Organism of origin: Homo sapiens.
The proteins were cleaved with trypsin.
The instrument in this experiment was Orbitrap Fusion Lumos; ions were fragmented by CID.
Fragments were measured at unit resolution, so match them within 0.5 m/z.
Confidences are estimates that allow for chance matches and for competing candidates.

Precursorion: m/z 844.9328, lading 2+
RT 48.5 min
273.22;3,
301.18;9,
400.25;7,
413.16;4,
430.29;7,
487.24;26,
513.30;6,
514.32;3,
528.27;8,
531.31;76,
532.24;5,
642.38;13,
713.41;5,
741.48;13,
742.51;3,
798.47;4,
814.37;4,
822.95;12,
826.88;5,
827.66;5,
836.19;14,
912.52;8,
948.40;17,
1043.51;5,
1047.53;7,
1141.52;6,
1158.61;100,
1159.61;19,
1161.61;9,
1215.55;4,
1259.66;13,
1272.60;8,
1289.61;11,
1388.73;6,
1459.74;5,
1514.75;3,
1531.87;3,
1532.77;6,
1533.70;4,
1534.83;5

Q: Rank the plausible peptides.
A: (tmt)-AVQNVGNMDTPASR
Probability: 99%
Could also be: none

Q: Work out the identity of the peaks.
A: 430.29 y4, 531.31 y5, 948.40 y9, 1047.53 y10, 1161.61 y11, 1289.61 y12, 1388.73 y13, 301.18 b1, 400.25 b2, 528.27 b3, 642.38 b4, 741.48 b5, 798.47 b6, 912.52 b7, 1043.51 b8, 1158.61 b9, 1259.66 b10, 1514.75 b13, 413.16 y4-NH3, 513.30 y5-H2O, 1272.60 y12-NH3, 1141.52 b9-NH3, 273.22 a1, 713.41 a5, 836.19 precursor-H2O++, 532.24 y5 13C, 742.51 b5 13C, 1159.61 b9 13C

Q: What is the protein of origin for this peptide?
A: Ras GTPase-activating protein 4 (RASA4, O43374), residues 506 to 519 (shared; other genes: 1).

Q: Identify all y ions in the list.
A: y4, y5, y9, y10, y11, y12 and y13.

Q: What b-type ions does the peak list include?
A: b1, b2, b3, b4, b5, b6, b7, b8, b9, b10 and b13.

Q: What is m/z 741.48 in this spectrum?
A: m/z 741.48 corresponds to b5, i.e. the first 5 residues (AVQNV), charge 1+.